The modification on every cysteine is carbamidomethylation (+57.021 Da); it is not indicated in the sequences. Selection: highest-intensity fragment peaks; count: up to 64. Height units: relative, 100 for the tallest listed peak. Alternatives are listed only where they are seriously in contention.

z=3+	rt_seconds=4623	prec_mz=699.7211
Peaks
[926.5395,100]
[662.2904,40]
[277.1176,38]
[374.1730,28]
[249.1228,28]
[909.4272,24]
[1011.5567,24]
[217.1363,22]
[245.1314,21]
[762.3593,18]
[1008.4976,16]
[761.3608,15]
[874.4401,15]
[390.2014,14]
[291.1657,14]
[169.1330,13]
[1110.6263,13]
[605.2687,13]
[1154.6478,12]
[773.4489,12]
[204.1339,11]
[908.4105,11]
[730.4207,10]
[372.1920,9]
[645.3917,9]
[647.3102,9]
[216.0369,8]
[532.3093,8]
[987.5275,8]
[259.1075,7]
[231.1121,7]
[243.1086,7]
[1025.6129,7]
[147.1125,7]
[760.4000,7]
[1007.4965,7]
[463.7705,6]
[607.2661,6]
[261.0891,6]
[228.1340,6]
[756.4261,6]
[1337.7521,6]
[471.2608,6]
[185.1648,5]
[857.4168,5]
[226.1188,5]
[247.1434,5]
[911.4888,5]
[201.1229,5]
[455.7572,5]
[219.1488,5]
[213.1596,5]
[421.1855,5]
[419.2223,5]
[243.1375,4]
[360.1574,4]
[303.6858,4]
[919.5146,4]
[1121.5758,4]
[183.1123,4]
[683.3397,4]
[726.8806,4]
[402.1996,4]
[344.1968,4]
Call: KNQEFINIVTHQLLQSGK
How sure: confident, 99%
Other contenders: none
Calculated mass: 2096.1378 Da; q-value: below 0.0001; Protein match: DUF1129 domain-containing protein (IGS65_009185, A0AAX1K249); Position in protein: 9-26; Stretches of unproven order: K1-F5
Ions assigned:
mz,ion
147.11,y1
204.13,y2
226.12,b2-NH3
291.17,y3
372.19,b6-NH3^2+
402.20,y4-NH3
419.22,y4
455.76,y8^2+
532.31,y5
645.39,y6
647.31,b5
726.88,b12^2+
756.43,y7-NH3
760.40,b6
773.45,y7
857.42,b7-NH3
874.44,b7
987.53,b8
1011.56,y9
1110.63,y10
1337.75,y12
Probable second peptide in the scan: EFIVFVGPSGCGK/2 at m/z 698.85, with b2 277.12, b3 390.20, y4 421.19, y6 605.27, y7 662.29, y8 761.36, y10 1007.50

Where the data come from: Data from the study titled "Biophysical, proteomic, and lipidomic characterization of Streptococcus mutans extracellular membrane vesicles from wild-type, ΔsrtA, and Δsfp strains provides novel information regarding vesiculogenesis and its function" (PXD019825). organism=Streptococcus mutans serotype C. The sample: material: cytoplasmic membrane; medium: Terleckyj defined medium; genotype: wild type. Digestion enzyme: trypsin. The measurements were made on Q Exactive HF.